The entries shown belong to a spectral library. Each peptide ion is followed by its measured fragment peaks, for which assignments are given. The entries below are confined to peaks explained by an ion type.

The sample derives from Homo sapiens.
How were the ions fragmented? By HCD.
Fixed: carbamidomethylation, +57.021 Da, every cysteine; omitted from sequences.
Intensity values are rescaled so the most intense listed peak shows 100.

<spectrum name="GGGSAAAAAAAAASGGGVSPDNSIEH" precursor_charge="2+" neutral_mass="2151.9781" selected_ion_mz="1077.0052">
<mz>110.073 156.078 267.111 285.121 383.170 401.179 454.208 472.220 525.245 543.261 596.283 599.282 614.293 667.324 685.329 738.360 756.368 809.400 811.367 827.400 880.427 898.401 1054.486 1111.512 1150.532 1168.535 1255.564 1326.606 1397.630 1468.674 1539.719 1610.755 1681.808</mz>
<intensity>7 9 12 13 15 19 39 15 39 62 46 14 88 41 57 19 62 11 86 48 15 100 16 35 11 65 98 96 87 73 49 59 16</intensity>
<annotation>"imm H" "y1" "y2-H2O" "y2" "b6-H2O" "b6" "b7-H2O" "b7" "b8-H2O" "b8" "b9-H2O" "y5" "b9" "b10-H2O" "b10" "b11-H2O" "b11" "b12-H2O" "y7" "b12" "b13-H2O" "y8" "y10" "y11" "y12-H2O" "y12" "y13" "y14" "y15" "y16" "y17" "y18" "y19"</annotation>
</spectrum>
Reliability: 99%